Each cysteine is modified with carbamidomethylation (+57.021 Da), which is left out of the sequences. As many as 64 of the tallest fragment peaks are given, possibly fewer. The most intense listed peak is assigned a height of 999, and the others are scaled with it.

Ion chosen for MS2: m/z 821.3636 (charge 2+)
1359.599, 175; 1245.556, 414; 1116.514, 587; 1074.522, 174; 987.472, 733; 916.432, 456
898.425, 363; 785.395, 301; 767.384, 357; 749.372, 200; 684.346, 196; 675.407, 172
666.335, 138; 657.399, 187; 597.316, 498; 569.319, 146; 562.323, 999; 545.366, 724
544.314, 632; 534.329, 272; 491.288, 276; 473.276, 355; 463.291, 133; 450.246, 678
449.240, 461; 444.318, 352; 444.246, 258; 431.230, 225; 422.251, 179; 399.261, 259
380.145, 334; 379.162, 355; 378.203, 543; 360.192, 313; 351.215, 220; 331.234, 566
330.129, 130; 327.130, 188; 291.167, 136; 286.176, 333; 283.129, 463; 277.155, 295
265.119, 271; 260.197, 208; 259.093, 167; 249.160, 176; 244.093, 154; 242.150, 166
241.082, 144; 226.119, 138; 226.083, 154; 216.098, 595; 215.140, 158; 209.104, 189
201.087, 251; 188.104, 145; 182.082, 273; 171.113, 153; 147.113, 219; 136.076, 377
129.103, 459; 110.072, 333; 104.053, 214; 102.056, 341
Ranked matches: {"AVAHAFSTMAEENTY": "firm"}
Mods: none
Calculated mass: 1640.7141 Da
Intensity explained: 43%
Neutral mass: 1640.713 Da
Cleavage: one end was not made by the enzyme
Peak labels:
ion	m/z
imm E	102.056
imm M	104.053
imm H	110.072
imm Y	136.076
b2	171.113
y1	182.082
b3	242.150
y2-H2O	265.119
y2	283.129
internal-AEE	330.129
y3-H2O	379.162
y3-NH3	380.145
a5	422.251
b5	450.246
a6	569.319
b6	597.316
b7-H2O	666.335
b7	684.346
b8-H2O	767.384
b8	785.395
b9-H2O	898.425
b9	916.432
b10	987.472
b11	1116.514
b12	1245.556
b13	1359.599

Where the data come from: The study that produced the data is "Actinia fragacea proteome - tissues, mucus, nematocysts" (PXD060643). Sample organism: Actinia fragacea. Conditions of this sample: extract: SDT buffer protein extract, trypsin digest. Protease: trypsin. Instrument and fragmentation method: Q Exactive HF, HCD.